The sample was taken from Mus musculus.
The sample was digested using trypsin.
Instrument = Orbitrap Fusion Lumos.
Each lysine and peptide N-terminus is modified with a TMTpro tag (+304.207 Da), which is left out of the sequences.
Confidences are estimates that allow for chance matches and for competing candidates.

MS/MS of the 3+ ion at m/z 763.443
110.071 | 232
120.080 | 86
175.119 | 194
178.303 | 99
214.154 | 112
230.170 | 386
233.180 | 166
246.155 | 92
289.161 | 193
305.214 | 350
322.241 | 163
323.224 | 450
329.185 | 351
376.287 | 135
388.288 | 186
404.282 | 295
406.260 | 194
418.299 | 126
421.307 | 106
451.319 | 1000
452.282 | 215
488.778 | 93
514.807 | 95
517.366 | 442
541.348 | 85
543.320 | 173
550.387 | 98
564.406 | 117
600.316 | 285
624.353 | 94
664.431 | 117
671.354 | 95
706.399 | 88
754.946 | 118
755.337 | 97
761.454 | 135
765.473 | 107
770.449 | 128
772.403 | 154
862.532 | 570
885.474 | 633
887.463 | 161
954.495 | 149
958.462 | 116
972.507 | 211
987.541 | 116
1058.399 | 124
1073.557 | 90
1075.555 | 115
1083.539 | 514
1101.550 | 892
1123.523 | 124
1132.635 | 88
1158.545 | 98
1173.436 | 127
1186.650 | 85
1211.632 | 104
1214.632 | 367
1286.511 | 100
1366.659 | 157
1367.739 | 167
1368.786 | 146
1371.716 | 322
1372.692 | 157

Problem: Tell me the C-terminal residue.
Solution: The residue is lysine (K).

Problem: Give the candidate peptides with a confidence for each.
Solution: THNLDSELIVPTNVK
How sure: 99%

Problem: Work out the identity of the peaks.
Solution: 451.32 (y1), 550.39 (y2), 664.43 (y3), 765.47 (y4), 862.53 (y5), 406.26 (b1), 543.32 (b2), 329.19 (b3++), 770.45 (b4), 885.47 (b5), 972.51 (b6), 1101.55 (b7), 1214.63 (b8), 954.50 (b6-H2O), 1083.54 (b7-H2O), 1073.56 (a7), 110.07 (imm(H)), 305.21 (whole tag)

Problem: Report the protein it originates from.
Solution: PH-interacting protein (Phip, Q8VDD9), residues 1722 to 1736.

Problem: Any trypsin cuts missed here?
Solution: Zero.

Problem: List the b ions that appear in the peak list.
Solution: b1, b2, b3, b4, b5, b6, b7 and b8.

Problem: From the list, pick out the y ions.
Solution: y1, y2, y3, y4 and y5.